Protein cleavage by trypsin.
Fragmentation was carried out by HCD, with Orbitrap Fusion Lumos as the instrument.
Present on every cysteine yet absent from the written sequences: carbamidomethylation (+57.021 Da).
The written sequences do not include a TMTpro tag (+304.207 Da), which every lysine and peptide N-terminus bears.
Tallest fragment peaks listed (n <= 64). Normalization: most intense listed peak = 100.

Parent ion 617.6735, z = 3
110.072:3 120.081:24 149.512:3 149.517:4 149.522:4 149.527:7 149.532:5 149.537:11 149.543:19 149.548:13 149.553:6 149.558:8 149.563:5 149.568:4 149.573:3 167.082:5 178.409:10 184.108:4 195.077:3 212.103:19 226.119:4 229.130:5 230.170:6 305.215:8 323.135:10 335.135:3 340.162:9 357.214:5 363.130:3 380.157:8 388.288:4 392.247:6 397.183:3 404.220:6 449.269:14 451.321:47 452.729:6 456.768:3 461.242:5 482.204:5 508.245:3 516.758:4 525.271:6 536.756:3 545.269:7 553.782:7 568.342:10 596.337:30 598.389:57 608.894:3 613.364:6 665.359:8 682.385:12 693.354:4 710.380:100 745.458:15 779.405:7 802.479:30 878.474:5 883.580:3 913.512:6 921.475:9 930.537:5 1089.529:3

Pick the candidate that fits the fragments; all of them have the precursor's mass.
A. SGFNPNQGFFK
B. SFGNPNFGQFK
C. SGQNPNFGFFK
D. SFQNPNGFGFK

Candidate A: SGFNPNQGFFK. For the b and y ions, the match counts are 10 for A, 7 for B, 6 for C and 5 for D.

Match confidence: almost certain, 99%
Annotated peaks:
120.081 → imm(F)
184.108 → int(NP-CO)
212.103 → int(NP)
305.215 → whole tag
340.162 → int(PNQ)
392.247 → b1+
397.183 → int(PNQG)
449.269 → b2+
451.321 → y1+
568.342 → a3+
596.337 → b3+
598.389 → y2+
682.385 → a4+
693.354 → b4-NH3+
710.380 → b4+
745.458 → y3+
802.479 → y4+
913.512 → y5-NH3+
921.475 → b6+
930.537 → y5+
1089.529 → b8-NH3+